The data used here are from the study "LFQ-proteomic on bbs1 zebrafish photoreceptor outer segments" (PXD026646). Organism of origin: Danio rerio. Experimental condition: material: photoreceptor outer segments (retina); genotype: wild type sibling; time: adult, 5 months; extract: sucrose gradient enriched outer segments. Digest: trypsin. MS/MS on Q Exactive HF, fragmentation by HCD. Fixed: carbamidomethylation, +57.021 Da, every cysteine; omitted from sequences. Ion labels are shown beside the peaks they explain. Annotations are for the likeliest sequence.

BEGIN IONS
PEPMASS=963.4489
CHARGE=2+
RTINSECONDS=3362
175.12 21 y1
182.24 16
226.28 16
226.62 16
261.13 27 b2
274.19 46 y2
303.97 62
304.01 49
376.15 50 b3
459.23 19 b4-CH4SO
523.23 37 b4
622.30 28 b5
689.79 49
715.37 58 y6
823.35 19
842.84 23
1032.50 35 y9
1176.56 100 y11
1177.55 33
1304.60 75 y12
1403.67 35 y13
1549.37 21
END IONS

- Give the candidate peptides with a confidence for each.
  {"M(ox)LDFVQGSSETPQTDVR": "very strong, 99%"}

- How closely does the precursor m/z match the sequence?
  The mass error is -0.2 ppm, as the calculated m/z is 963.4491.

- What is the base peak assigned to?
  m/z 1176.56 is labelled y11, which refers to the last 11 residues (GSSETPQTDVR), charge 1+.

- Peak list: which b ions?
  b2, b3, b4 and b5.

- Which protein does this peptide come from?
  Neutral alpha-glucosidase AB (ganabb, F1Q6Z9), residues 331 to 347.